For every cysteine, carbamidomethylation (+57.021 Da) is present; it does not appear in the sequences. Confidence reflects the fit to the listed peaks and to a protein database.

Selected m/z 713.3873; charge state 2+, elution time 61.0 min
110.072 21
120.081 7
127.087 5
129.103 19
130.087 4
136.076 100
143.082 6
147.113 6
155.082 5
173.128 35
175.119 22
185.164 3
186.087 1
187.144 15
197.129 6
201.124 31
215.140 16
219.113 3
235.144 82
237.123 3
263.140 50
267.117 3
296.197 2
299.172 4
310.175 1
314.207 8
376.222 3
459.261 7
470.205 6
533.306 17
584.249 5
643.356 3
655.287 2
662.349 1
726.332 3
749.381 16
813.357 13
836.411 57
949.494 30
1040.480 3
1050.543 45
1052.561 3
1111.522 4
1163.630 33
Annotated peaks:
175.119,y1
533.306,y5
662.349,y6
749.381,y7
836.411,y8
949.494,y9
1050.543,y10
1163.630,y11
263.140,b2
376.222,b3
459.261,b4-18
235.144,a2
173.128,int(LS-28)
187.144,int(IT-28)
197.129,int(IT-18)
201.124,int(LS)
215.140,int(IT)
296.197,int(VIT-18)
314.207,int(VIT)
136.076,imm(Y)
Likeliest peptide: YVITLSSEGSTLR
Reliability: 0.90
Lower-ranked matches: none close
PTMs: none
Molecular formula: C62H104N16O22
Precursor error: +6.3 ppm
Backbone bonds with an ion: 8 of 12
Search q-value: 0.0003

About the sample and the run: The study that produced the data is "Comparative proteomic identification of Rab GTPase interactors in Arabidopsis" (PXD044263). Sample: Arabidopsis thaliana. Conditions of this sample: strain: Col-0; material: roots; treatment: naphthyl acetic acid; dose: 5 µM; time: 3 days after treatment (17 days growth); medium: 0.3x Murashige and Skoog, 1% sucrose, liquid; extract: anti-GFP co-immunoprecipitation of crosslinked microsomes. Digestion: trypsin. The mass spectrometer used for acquisition was Q Exactive.